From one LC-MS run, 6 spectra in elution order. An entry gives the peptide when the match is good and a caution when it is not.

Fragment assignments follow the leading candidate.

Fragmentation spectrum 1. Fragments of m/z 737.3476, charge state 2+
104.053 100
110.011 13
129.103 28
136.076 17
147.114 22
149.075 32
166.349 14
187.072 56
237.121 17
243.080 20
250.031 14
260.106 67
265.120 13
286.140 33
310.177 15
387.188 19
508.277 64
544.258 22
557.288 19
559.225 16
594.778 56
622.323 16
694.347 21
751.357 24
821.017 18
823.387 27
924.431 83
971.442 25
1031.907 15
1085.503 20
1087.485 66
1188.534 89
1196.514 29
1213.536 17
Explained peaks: -
Match: no peptide assigned

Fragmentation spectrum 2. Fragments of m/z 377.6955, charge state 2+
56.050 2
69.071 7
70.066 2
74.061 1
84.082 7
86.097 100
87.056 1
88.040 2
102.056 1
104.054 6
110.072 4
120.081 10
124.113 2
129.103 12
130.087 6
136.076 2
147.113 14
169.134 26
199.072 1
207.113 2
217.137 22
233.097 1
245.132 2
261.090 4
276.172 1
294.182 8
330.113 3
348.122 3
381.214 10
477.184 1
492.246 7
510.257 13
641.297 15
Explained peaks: -
Match: no reliable match

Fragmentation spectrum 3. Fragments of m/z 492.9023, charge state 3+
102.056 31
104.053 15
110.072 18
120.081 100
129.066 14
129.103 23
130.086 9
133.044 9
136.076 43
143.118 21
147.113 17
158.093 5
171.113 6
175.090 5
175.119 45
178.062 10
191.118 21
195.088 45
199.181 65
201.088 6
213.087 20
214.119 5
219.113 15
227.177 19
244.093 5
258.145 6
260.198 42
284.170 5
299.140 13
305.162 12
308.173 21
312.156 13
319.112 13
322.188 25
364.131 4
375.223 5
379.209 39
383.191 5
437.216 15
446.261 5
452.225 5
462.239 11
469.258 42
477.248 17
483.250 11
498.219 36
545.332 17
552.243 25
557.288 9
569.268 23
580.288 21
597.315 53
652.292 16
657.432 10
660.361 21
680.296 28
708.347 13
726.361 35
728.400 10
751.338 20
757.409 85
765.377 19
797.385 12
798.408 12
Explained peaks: -
Match: not identified

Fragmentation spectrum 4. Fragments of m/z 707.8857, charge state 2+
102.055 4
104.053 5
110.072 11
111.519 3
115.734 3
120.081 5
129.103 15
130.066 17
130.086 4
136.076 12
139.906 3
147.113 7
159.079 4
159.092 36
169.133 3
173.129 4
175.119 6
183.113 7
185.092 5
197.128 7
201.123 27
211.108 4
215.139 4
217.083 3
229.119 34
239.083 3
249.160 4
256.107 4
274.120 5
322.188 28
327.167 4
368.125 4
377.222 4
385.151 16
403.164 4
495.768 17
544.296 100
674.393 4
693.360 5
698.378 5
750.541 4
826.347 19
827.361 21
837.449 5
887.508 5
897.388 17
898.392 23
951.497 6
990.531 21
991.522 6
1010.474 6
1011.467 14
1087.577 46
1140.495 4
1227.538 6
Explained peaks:
  147.113 y1
  693.360 y6
  990.531 y9
  495.768 y9++
  1087.577 y10
  544.296 y10++
  229.119 b2
  129.103 y1-H2O
  130.086 y1-NH3
  211.108 b2-H2O
  102.055 a1
  201.123 a2
  169.133 internal-VP-CO
  185.092 internal-PS
  197.128 internal-VP
  104.053 imm(M)
Match: EVVPPSIIMSSQK
Certainty: 75%
Not ruled out: anything else 25%
Looks chimeric with: WSELAGC[Carbamidomethyl]TADFR (2+), giving y1 175.119, b2 274.120, y2 322.188, b3 403.164, y7 826.347, y8 897.388, y9 1010.474

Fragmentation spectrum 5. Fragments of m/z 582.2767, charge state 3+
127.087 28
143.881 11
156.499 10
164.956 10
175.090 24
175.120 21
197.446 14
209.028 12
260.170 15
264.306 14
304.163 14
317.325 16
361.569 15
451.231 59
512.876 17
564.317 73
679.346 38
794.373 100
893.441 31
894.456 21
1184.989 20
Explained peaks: -
Match: no reliable match

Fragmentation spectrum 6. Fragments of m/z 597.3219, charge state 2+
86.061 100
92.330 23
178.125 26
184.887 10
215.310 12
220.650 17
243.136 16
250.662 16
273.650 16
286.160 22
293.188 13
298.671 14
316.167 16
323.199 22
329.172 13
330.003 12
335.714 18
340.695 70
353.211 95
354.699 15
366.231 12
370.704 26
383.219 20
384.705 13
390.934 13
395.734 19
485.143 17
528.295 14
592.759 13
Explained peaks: -
Match: unknown

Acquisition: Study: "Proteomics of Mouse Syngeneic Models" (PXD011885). The sample originates from Mus musculus. Proteins were cut into peptides with trypsin. How were the spectra acquired? On Q Exactive, using HCD.